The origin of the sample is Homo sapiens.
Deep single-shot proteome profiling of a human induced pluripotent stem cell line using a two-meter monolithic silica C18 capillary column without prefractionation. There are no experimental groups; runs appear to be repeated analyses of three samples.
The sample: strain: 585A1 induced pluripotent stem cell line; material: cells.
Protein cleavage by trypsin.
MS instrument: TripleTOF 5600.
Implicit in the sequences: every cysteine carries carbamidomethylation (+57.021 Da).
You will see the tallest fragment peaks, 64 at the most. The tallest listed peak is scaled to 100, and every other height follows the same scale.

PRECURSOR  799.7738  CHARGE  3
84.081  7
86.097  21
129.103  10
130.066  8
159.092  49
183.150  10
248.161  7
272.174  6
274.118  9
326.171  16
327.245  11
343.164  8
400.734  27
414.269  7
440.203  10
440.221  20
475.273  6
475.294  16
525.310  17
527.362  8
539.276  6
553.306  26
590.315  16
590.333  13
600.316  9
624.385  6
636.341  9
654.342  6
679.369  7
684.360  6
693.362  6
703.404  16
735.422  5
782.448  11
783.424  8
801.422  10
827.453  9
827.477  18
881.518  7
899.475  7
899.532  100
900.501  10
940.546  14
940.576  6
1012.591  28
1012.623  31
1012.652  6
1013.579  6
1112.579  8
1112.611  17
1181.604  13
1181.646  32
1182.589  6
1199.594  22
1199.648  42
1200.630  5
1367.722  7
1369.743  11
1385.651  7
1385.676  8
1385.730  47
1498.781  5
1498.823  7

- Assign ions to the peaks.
  84.081 = imm(K-17), 86.097 = imm(L/I), 129.103 = y1-18, 159.092 = imm(W), 248.161 = y2, 274.118 = int SW, 326.171 = int PLD, 327.245 = b3, 343.164 = int LDN, 400.734 = y7^2+, 414.269 = b4, 475.294 = y4, 527.362 = b5, 590.315 = y5, 600.316 = b12^2+, 684.360 = b13-18^2+, 693.362 = b13^2+, 703.404 = y6, 782.448 = y7-18, 783.424 = y7-17, 827.453 = b8, 881.518 = y8-18, 899.532 = y8, 940.546 = b9, 1012.591 = y9, 1112.579 = b11, 1181.604 = b12-18, 1181.646 = y10-17, 1182.589 = b12-17, 1199.648 = b12, 1367.722 = b13-18, 1385.730 = b13, 1498.781 = b14

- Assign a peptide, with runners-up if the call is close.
  KVVSLNGELGDSWIVPLDNLTK
Probability correct: 0.99
Could also be: none

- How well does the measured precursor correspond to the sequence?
  The m/z calculates to 799.7723, so the error is +1.9 ppm.

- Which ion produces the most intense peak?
  m/z 899.532 is due to y8, that is, the last 8 residues (VPLDNLTK), charge 1+.